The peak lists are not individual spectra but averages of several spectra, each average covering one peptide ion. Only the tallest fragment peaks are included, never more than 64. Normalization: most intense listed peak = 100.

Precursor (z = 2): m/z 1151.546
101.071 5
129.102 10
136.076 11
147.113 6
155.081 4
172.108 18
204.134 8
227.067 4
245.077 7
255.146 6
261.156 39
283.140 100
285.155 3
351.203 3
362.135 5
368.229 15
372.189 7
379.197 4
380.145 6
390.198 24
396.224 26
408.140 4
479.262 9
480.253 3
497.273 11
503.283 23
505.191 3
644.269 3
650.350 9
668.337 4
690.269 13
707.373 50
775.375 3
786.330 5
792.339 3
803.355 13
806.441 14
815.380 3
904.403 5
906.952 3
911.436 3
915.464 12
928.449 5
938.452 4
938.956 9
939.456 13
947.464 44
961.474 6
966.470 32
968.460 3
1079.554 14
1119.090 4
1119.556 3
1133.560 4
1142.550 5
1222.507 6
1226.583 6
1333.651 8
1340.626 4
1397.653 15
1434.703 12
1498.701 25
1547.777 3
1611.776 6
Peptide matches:
  (+71.04)-SSYPGQITGNM(+15.99)IC(+57.02)VGFLEGGK, very strong
Theoretical neutral mass: 2301.0770 Da
Explained intensity: 76%
Stretches of unproven order: S1-Y3, P4-Q6
Explained peaks: internal PGQ 283.140, y7 707.373, y18 2+ 947.464, y3 261.156, y9 966.470, internal PGQI 396.224, y14 1498.701, y4 390.198, y5 503.283, y13 1397.653, y8 806.441, y10 1079.554, y18-NH3 2+ iso1 939.456, y14-CH4SO 1434.703, y18-CH4SO 2+ 915.464, imm(Y) 136.076, internal PGQIT 497.273, y1-H2O 129.102, y18-NH3 2+ 938.956, y6 650.350, y13-CH4SO 1333.651, y2 204.134, y4-H2O 372.189, y15 1611.776, y11 1226.583, y1 147.113, imm(Q) 101.071, prec-H2O 2+ 1142.550, y12 1340.626, y18-H2O 2+ 938.452, internal PG 155.081, y15-CH4SO 1547.777, prec-CH4SO 2+ 1119.556

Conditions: The sample material stems from Escherichia coli. The fragmentation method was HCD.